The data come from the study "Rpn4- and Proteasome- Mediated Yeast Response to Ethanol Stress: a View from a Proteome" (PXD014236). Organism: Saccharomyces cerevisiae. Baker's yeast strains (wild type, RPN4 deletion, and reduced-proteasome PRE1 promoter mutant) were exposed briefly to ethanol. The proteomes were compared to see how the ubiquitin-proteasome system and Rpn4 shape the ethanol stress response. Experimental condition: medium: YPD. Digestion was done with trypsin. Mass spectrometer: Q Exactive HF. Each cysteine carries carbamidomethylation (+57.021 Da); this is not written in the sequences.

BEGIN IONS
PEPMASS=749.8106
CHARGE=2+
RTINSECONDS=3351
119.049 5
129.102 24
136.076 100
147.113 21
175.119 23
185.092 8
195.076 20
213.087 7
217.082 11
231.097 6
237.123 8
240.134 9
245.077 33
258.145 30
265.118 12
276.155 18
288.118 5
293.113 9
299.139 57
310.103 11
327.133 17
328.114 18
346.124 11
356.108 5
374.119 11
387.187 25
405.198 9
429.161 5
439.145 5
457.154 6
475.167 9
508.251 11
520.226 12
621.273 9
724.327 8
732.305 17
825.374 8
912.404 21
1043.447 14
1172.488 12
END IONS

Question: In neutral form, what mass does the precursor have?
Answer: Result 1497.607 Da; calc: (m/z − 1.00728) × 2.

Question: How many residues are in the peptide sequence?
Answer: Residues: 12.

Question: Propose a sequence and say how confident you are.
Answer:
1) YYEMSTSEAFDR: 99%

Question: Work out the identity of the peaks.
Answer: 136.076: immonium Y, 299.139: a2, 175.119: y1, 912.404: y8, 327.133: b2, 1043.447: y9, 1172.488: y10, 265.118: int YE-CO, 217.082: int SE, 508.251: y4, 293.113: int YE, 724.327: y6, 825.374: y7, 288.118: int SEA